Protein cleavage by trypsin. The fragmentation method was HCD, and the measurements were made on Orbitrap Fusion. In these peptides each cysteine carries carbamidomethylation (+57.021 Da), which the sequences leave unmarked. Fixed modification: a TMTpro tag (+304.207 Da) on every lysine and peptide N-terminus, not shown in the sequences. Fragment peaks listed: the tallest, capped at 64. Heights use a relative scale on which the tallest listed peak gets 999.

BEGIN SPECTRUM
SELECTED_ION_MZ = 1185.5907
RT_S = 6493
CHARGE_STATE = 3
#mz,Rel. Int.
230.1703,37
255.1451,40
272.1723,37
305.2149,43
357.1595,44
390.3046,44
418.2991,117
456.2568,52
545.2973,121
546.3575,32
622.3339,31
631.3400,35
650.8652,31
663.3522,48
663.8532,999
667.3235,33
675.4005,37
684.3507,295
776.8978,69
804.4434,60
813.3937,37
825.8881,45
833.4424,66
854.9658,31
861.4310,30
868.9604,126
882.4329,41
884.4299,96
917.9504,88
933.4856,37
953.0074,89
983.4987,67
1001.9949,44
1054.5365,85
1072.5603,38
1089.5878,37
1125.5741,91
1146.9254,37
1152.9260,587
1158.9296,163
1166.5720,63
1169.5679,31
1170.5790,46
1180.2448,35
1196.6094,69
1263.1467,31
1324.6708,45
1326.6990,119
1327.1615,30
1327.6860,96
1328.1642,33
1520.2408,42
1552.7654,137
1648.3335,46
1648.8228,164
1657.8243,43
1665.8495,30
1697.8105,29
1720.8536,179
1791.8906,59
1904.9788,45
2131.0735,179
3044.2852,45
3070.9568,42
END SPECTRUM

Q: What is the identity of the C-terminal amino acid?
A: Arginine, symbol R.

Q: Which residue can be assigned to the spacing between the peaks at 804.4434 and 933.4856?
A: The observed gap, 129.0422, agrees with the residue mass of glutamate (E), 129.0426.

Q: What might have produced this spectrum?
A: LGAEEERPGT[Phospho]PELAPAPMQAAAVAEPMPSPR
Match probability: 99%
Other possibilities: none found

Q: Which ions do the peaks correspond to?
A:
ion	m/z
y2-NH3	255.1451
y2	272.1723
tag ion	305.2149
internal PMQ	357.1595
a1	390.3046
b1	418.2991
y4	456.2568
b7++	545.2973
b3	546.3575
b9++	622.3339
b10-H3PO4++	663.8532
y6-NH3	667.3235
b4	675.4005
y6	684.3507
b5	804.4434
y7	813.3937
b12++	825.8881
b13-H3PO4++	833.4424
b14-H3PO4++	868.9604
b13++	882.4329
y8	884.4299
b14++	917.9504
b6	933.4856
y9	983.4987
b16++	1001.9949
y10	1054.5365
b7-NH3	1072.5603
b7	1089.5878
y11	1125.5741
p-H3PO4+++	1152.9260
y12	1196.6094
y13	1324.6708
b10-H3PO4	1326.6990
b23-H2O++	1327.1615
y30-H3PO4++	1520.2408
y15	1552.7654
y17	1720.8536
y18	1791.8906
y19	1904.9788
y21	2131.0735

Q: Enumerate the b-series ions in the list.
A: b1, b3, b4, b5, b6, b7, b9, b12, b13, b14 and b16.

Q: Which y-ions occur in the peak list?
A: y2, y4, y6, y7, y8, y9, y10, y11, y12, y13, y15, y17, y18, y19 and y21.